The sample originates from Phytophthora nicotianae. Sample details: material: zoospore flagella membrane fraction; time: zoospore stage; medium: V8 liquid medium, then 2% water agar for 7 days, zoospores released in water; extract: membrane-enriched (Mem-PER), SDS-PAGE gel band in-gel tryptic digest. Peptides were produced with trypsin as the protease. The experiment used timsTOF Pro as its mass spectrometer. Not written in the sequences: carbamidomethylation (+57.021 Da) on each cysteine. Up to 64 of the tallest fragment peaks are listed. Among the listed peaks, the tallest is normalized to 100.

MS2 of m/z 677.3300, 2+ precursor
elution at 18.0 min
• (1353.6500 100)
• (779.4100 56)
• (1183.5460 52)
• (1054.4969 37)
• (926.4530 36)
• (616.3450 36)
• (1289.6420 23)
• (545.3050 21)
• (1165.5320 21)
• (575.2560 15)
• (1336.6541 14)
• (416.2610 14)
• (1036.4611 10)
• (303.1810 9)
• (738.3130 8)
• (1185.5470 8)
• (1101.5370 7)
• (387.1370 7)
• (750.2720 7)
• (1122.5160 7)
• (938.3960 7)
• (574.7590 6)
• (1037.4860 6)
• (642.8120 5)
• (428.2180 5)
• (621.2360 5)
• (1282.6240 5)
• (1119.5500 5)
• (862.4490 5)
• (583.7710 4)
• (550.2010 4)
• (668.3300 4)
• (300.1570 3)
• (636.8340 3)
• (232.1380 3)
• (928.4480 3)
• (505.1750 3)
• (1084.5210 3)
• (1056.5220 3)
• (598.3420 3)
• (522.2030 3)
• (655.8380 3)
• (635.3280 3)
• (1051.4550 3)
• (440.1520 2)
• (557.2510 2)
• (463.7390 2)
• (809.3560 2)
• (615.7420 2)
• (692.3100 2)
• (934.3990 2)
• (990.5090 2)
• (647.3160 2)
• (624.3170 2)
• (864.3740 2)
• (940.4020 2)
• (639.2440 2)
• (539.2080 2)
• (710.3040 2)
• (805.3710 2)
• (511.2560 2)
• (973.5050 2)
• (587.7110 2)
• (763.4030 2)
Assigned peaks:
232.1380  y2 +GR
303.1810  y3 +A
416.2610  y4 +L
545.3050  y5 +E
616.3450  y6 +A
779.4100  y7 +Y
926.4530  y8 +M[Oxidation]
1054.4969  y9 +Q
1183.5460  y10 +E
1282.6240  y11 +V
300.1570  b3 +AVE
428.2180  b4 +Q
575.2560  b5 +M[Oxidation]
738.3130  b6 +Y
809.3560  b7 +A
938.3960  b8 +E
1122.5160  b10 +LA
598.3420  y6-H2O
862.4490  y8-CH4SO
990.5090  y9-CH4SO
1037.4860  y9-NH3
1119.5500  y10-CH4SO
1165.5320  y10-H2O
583.7710  y10-NH3++
511.2560  b5-CH4SO
557.2510  b5-H2O
668.3300  p-H2O++
1353.6500  p
Match: AVEQM[Oxidation]YAELAGR 0.99
Mods: oxidation on M5
Molecular formula: C57H92N16O20S
Precursor error: +4.4 ppm
Bonds covered: 10 of 11
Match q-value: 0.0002
Neutral mass: 1352.645 Da
Residues whose order the peaks leave open: G11-R12